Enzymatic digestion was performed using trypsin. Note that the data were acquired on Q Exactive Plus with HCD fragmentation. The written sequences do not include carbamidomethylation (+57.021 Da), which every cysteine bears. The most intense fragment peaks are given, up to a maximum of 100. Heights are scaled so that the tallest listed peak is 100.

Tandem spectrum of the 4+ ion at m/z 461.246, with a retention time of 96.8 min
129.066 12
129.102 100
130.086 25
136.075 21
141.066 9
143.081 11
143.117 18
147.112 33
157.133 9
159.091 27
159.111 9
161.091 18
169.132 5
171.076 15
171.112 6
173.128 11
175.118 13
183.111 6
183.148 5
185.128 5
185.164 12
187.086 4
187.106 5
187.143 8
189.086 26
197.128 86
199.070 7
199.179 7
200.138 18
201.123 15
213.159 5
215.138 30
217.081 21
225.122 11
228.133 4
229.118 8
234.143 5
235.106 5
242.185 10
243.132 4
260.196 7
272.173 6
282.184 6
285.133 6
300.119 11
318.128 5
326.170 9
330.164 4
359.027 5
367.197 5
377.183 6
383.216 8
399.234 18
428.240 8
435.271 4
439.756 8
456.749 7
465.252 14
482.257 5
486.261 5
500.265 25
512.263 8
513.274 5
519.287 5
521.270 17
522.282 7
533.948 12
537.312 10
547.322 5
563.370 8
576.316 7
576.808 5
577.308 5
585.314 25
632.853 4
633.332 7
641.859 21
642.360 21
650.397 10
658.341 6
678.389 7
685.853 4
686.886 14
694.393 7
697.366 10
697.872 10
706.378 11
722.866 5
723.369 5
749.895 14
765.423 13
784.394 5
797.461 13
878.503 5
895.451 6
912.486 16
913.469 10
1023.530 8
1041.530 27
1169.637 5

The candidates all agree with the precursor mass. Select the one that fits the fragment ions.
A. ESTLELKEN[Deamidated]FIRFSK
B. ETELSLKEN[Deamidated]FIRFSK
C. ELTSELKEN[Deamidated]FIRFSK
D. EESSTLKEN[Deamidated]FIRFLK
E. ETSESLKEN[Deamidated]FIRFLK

Option C: ELTSELKEN[Deamidated]FIRFSK. Compare the matched b and y ions: 17 for A, 14 for B, 19 for C, 5 for D and 6 for E.

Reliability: very high
Fragment annotation:
y_1 +K	147.112
y_2 +S	234.143
y_4 +RF	537.312
y_5 +I	650.397
y_6 +F	797.461
y_6(2+)	399.234
y_7 +N[Deamidated]	912.486
y_7(2+)	456.749
y_8 +E	1041.530
y_8(2+)	521.270
y_9 +K	1169.637
y_9(2+)	585.314
y_10(2+) +L	641.859
y_10(3+)	428.240
y_11(2+) +E	706.378
y_12(2+) +S	749.895
y_12(3+)	500.265
y_13(3+) +T	533.948
b_2 +EL	243.132
y_1-H2O	129.102
y_1-NH3	130.086
y_8-H2O	1023.530
y_8-H2O(2+)	512.263
y_9-H2O(2+)	576.316
y_9-NH3(2+)	576.808
y_10-H2O(2+)	632.853
y_11-H2O(2+)	697.366
y_11-NH3(2+)	697.872
b_2-H2O	225.122
b_3-H2O	326.170
b_12-NH3(2+)	722.866
a_2	215.138
internal-TSE-H2O	300.119
internal-TSE	318.128
internal-SEL	330.164
y_9-NH3(2+) M+1	577.308
y_10(2+) M+1	642.360
b_12-NH3(2+) M+1	723.369